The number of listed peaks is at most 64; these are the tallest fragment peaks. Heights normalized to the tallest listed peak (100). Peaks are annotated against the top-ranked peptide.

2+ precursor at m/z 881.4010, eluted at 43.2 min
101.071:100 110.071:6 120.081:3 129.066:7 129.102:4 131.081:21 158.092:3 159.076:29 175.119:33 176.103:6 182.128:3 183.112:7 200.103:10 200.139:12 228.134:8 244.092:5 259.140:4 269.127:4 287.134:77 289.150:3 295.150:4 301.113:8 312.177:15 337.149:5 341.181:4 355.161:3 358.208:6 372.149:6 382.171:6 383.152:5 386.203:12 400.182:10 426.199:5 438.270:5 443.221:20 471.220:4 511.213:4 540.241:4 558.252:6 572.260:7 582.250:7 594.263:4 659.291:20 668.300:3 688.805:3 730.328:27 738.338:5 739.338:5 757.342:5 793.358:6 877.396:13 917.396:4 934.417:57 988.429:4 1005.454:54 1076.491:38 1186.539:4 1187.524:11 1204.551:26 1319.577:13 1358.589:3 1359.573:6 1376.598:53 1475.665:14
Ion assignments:
y1 175.119
y2 312.177
y4 572.260
y5 659.291
y6 730.328
y7 877.396
y8 934.417
y9 1005.454
y10 1076.491
y11 1204.551
y13 1376.598
y13 2+ 688.805
y14 1475.665
y14 2+ 738.338
b2 159.076
b3 287.134
b4 386.203
b5 443.221
b6 558.252
b8 757.342
b14 1319.577
y1-NH3 158.092
y2-NH3 295.150
y8-NH3 917.396
y9-NH3 988.429
y11-H2O 1186.539
y11-NH3 1187.524
y11-NH3 2+ 594.263
y13-H2O 1358.589
y13-NH3 1359.573
y15-H2O 2+ 793.358
b3-H2O 269.127
b5-NH3 426.199
b6-H2O 540.241
b7-H2O 668.300
b8-H2O 739.338
a2 131.081
a3 259.140
a4 358.208
internal AG 129.066
internal AQ 200.103
internal QV-CO 200.139
internal QV 228.134
internal DQ 244.092
internal GDQ 301.113
internal GDQA 372.149
internal QVGD 400.182
imm. Q 101.071
imm. H 110.071
imm. F 120.081
Interpretation: SAQVGDQAAGFASEMHR
Assignment confidence: 0.99
Mods: none
Monoisotopic mass: 1760.7900 Da
Explained intensity: 92%
Backbone bonds with an ion: 15 of 16
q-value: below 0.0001
Precursor neutral mass: 1760.787 Da

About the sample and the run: Sampled organism(s): Drosophila melanogaster. Digestion protease: trypsin. Acquisition: HCD on Q Exactive.